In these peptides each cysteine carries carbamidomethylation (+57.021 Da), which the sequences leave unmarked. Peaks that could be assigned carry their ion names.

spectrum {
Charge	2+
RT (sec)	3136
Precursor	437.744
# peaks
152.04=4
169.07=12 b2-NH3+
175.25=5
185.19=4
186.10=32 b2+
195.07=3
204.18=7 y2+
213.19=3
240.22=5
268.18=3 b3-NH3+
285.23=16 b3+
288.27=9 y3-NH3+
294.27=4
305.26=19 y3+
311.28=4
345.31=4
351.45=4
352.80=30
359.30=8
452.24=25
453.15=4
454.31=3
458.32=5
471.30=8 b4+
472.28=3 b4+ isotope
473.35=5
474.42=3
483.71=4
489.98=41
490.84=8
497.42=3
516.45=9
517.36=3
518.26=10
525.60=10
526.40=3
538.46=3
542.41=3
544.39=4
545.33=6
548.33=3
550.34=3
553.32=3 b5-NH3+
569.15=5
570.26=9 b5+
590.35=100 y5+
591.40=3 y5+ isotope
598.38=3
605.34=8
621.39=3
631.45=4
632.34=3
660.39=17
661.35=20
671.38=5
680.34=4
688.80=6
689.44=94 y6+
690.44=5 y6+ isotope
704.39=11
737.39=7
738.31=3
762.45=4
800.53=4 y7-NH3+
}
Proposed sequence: GQVWVTGK (0.99)
PTMs: none
Monoisotopic mass: 873.4709 Da
Matched intensity: 49%
Backbone bonds with an ion: 5 of 7
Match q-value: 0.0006

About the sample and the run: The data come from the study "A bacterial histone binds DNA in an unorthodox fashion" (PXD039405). Enzymatic digestion was performed using trypsin. MS2 fragmentation method: CID. MS2 resolution: low (0.5 m/z tolerance).